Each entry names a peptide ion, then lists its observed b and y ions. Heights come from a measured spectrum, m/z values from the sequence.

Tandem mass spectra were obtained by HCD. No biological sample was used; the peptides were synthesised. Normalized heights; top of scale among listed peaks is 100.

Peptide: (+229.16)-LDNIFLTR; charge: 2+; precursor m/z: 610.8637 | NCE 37
175.1190/100 (y1);
276.1666/10 (y2);
343.2543/20 (b1);
389.2507/8 (y3);
458.2812/58 (b2);
536.3191/12 (y4);
572.3242/67 (b3);
649.4032/9 (y5);
685.4082/94 (b4);
763.4461/71 (y6);
832.4766/84 (b5);
878.4730/29 (y7);
945.5607/27 (b6);
1046.6084/16 (b7)

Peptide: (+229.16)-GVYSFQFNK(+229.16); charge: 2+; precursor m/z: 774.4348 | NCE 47
287.1917/100 (b1);
376.2757/18 (y1);
386.2601/57 (b2);
490.3187/11 (y2);
549.3234/27 (b3);
636.3555/23 (b4);
637.3871/9 (y3);
783.4238/6 (b5);
911.4824/5 (b6);
912.5141/3 (y5)

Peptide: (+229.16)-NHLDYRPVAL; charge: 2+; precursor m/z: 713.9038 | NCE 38
132.1019/2 (y1);
203.1390/3 (y2);
302.2074/1 (y3);
344.2131/29 (b1);
399.2602/8 (y4);
436.7268/2 (b5++);
481.2720/19 (b2);
514.7774/14 (b6++);
542.3009/2 (y9++);
555.3613/3 (y5);
563.3038/2 (b7++);
594.3561/11 (b3);
612.8380/3 (b8++);
648.3565/4 (b9++);
709.3831/73 (b4);
718.4246/100 (y6);
833.4516/9 (y7);
872.4464/4 (b5);
946.5356/5 (y8);
1083.5946/8 (y9)

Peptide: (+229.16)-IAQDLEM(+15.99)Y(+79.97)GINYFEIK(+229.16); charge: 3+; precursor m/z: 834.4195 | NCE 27
376.2757/98 (y1);
489.3598/64 (y2);
542.3500/13 (b3);
618.4024/88 (y3);
657.3769/10 (b4);
765.4708/100 (y4);
770.4610/32 (b5);
899.5035/48 (b6);
928.5341/38 (y5);
1042.5770/60 (y6);
1046.5389/22 (b7);
1346.5901/25 (b9);
1459.6742/30 (b10)

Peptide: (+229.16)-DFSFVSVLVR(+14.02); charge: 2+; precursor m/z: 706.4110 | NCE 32
189.1346/100 (y1);
288.2030/4 (y2);
345.1971/54 (b1);
401.2871/5 (y3);
492.2656/22 (b2);
500.3555/4 (y4);
579.2976/20 (b3);
587.3875/16 (y5);
686.4559/14 (y6);
726.3660/29 (b4);
825.4344/28 (b5);
833.5244/16 (y7);
912.4664/34 (b6);
920.5564/30 (y8);
1011.5349/38 (b7);
1067.6248/50 (y9);
1124.6189/57 (b8);
1223.6874/37 (b9)

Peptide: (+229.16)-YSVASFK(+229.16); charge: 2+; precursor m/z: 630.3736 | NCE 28
376.2757/47 (y1);
393.2336/100 (b1);
480.2656/41 (b2);
523.3442/23 (y2);
579.3340/65 (b3);
610.3762/59 (y3);
650.3711/53 (b4);
681.4133/80 (y4);
737.4031/22 (b5);
780.4817/22 (y5);
867.5137/66 (y6);
884.4716/10 (b6)

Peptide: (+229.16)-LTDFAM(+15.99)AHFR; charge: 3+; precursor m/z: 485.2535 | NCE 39
175.1190/16 (y1);
230.1268/11 (y3++);
265.6453/2 (y4++);
322.1874/19 (y2);
339.1630/1 (y5++);
343.2543/11 (b1);
444.3019/8 (b2);
459.2463/18 (y3);
530.2834/27 (y4);
559.3289/100 (b3);
677.3188/4 (y5);
706.3973/28 (b4);
748.3559/1 (y6);
777.4344/13 (b5)

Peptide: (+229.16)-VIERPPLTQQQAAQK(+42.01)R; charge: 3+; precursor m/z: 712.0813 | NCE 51
175.1190/76 (y1);
329.2386/100 (b1);
345.2245/12 (y2);
364.2368/6 (b4++);
412.7632/2 (b5++);
442.3227/73 (b2);
461.2896/2 (b6++);
473.2831/8 (y3);
517.8316/7 (b7++);
544.3202/10 (y4);
568.3555/7 (b8++);
571.3653/39 (b3);
615.3573/12 (y5);
632.3848/7 (b9++);
696.4141/8 (b10++);
727.4664/2 (b4);
743.4158/7 (y6);
760.4434/3 (b11++);
871.4744/4 (y7);
1310.7175/3 (y11);
1407.7703/4 (y12)

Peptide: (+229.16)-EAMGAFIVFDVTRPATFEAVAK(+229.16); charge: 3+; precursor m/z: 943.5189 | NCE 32
359.2128/32 (b1);
376.2757/38 (y1);
430.2499/22 (b2);
447.3128/28 (y2);
546.3813/10 (y3);
561.2904/19 (b3);
581.8371/5 (y9++);
617.4184/19 (y4);
618.3119/7 (b4);
659.8876/3 (y10++);
689.3490/18 (b5);
710.4115/4 (y11++);
746.4610/6 (y5);
759.9457/100 (y12++);
817.4592/6 (y13++);
833.9448/29 (b13++);
836.4174/24 (b6);
890.9934/7 (y14++);
893.5294/7 (y6);
940.5276/13 (y15++);
949.5015/22 (b7);
994.5771/7 (y7);
997.0696/13 (y16++);
1042.0479/4 (b17++);
1048.5698/17 (b8);
1070.6039/17 (y17++);
1106.1224/5 (y18++);
1106.5691/19 (b18++);
1134.6332/25 (y19++);
1142.0876/13 (b19++);
1162.6670/34 (y9);
1191.6219/18 (b20++);
1195.6383/6 (b9);
1200.1533/18 (y20++);
1227.1405/12 (b21++);
1235.6719/36 (y21++);
1310.6653/30 (b10)

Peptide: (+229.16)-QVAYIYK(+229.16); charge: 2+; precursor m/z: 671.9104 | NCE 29
358.2288/100 (b1);
376.2757/55 (y1);
457.2972/79 (b2);
528.3343/66 (b3);
539.3391/68 (y2);
652.4232/50 (y3);
691.3976/66 (b4);
804.4817/45 (b5);
815.4865/54 (y4);
886.5236/69 (y5);
967.5450/15 (b6);
985.5920/64 (y6)

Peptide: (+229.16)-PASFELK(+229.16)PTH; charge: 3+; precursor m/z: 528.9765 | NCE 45
156.0768/100 (y1);
257.1244/20 (y2);
327.2230/1 (b1);
354.1772/11 (y3);
398.2601/22 (b2);
485.2921/34 (b3);
616.3762/13 (b7++);
632.3605/18 (b4);
711.4351/4 (y4);
761.4031/35 (b5);
824.5192/1 (y5);
874.4872/10 (b6)

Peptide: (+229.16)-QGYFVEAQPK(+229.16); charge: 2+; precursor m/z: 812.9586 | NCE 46
358.2288/80 (b1);
376.2757/43 (y1);
415.2502/84 (b2);
473.3285/99 (y2);
578.3136/100 (b3);
601.3871/2 (y3);
672.4242/3 (y4);
725.3820/72 (b4);
801.4668/2 (y5);
824.4504/24 (b5);
953.4930/25 (b6);
1024.5302/5 (b7)

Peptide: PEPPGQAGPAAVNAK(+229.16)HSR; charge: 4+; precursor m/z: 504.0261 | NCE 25
175.1190/5 (y1);
227.1026/10 (b2);
324.1554/3 (b3);
427.2526/66 (y10+++);
446.2597/23 (y11+++);
469.9388/6 (y12+++);
471.2776/15 (y6++);
478.2296/11 (b5);
520.8118/17 (y7++);
556.3303/29 (y8++);
563.9830/4 (y15+++);
591.8489/21 (y9++);
596.3340/40 (y16+++);
606.2882/30 (b6);
640.3752/100 (y10++);
668.8860/41 (y11++);
677.3253/10 (b7);
704.4045/24 (y12++);
734.3468/24 (b8);
973.4738/2 (b11)